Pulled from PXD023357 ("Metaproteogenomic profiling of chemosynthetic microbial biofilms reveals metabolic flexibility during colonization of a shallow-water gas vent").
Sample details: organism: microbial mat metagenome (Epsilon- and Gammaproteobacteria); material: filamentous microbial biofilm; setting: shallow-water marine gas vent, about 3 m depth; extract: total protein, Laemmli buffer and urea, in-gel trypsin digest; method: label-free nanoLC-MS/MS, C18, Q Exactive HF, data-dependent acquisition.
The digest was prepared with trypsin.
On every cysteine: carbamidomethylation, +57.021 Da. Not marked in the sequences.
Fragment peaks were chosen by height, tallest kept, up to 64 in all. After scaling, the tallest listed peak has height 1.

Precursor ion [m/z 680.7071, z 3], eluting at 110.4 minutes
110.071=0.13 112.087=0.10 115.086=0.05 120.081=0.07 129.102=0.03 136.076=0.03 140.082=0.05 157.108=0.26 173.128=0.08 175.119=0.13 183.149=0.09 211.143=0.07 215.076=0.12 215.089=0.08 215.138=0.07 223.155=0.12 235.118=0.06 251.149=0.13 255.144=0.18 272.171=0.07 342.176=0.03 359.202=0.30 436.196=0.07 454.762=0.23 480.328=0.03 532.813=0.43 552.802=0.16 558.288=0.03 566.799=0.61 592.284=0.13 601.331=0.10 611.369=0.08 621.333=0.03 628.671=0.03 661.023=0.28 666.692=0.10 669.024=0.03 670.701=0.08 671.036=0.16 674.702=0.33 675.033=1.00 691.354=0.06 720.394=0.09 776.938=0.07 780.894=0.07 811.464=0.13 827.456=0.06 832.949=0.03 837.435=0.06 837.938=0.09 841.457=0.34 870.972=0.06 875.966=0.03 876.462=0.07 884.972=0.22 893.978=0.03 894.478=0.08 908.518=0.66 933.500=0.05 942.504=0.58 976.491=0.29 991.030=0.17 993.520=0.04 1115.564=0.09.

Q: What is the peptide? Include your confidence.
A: RPLIMYSDRPPLLESPR
Conf.: 99%

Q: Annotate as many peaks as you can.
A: 175.119 [y1] | 272.171 [y2] | 359.202 [y3] | 601.331 [y5] | 811.464 [y7] | 908.518 [y8] | 454.762 [y8++] | 532.813 [y9++] | 780.894 [y13++] | 837.435 [y14++] | 893.978 [y15++] | 942.504 [y16++] | 628.671 [y16+++] | 480.328 [b4] | 611.369 [b5] | 976.491 [b8] | 566.799 [b9++] | 720.394 [b12++] | 776.938 [b13++] | 841.457 [b14++] | 884.972 [b15++] | 933.500 [b16++] | 157.108 [y1-H2O] | 255.144 [y2-NH3] | 342.176 [y3-NH3] | 1115.564 [b9-NH3] | 558.288 [b9-NH3++] | 832.949 [b14-NH3++] | 875.966 [b15-H2O++] | 876.462 [b15-NH3++] | 674.702 [precursor-H2O+++] | 675.033 [precursor-NH3+++] | 183.149 [internal-PL-CO] | 211.143 [internal-PL] | 112.087 [Imm-R-NH3] | 136.076 [Imm-Y] | 837.938 [y14++ isotope]